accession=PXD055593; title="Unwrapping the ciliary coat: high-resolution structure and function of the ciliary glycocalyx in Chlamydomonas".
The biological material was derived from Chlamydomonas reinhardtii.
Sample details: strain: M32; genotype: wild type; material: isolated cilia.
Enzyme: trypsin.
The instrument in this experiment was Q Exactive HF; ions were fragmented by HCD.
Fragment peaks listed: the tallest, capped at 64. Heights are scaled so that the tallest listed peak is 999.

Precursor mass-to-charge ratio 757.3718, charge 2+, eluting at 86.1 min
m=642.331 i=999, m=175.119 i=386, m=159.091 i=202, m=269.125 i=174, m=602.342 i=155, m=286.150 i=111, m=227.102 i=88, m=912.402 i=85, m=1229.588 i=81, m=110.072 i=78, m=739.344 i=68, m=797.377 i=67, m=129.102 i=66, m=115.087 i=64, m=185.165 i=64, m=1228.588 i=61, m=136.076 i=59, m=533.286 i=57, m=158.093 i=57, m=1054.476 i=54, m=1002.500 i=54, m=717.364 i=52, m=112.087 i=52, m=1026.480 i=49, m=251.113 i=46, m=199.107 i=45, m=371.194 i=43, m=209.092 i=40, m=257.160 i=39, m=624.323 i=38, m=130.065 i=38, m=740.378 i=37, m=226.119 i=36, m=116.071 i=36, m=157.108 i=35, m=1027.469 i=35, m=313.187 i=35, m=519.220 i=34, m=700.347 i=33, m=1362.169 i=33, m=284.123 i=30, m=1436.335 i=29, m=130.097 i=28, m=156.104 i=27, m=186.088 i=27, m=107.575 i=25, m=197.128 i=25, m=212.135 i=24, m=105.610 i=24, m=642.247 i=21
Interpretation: ERPEGLDDAAWVR (almost certain, 99%)
Mods: none; Calculated monoisotopic mass: 1512.7321 Da; Share of listed intensity explained: 44%; Bonds covered: 6 of 12; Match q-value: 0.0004; From protein: Cilia- and flagella-associated protein 43 (CHLRE_08g374700v5, A0A2K3DHL8); Taxon: Chlamydomonas reinhardtii; Residues whose order the peaks leave open: E1-R2, P3-E4, G5-D7, W11-V12
Peak assignments: {"175.119": "y1", "602.342": "y5", "717.364": "y6", "1002.500": "y9", "1228.588": "y11", "286.150": "b2", "797.377": "b7", "912.402": "b8", "1054.476": "b10", "157.108": "y1-H2O", "158.093": "y1-NH3", "257.160": "y2-NH3", "700.347": "y6-NH3", "269.125": "b2-NH3", "1026.480": "a10", "284.123": "internal PEG", "112.087": "immonium R-NH3", "159.091": "immonium W", "1229.588": "y11 isotope"}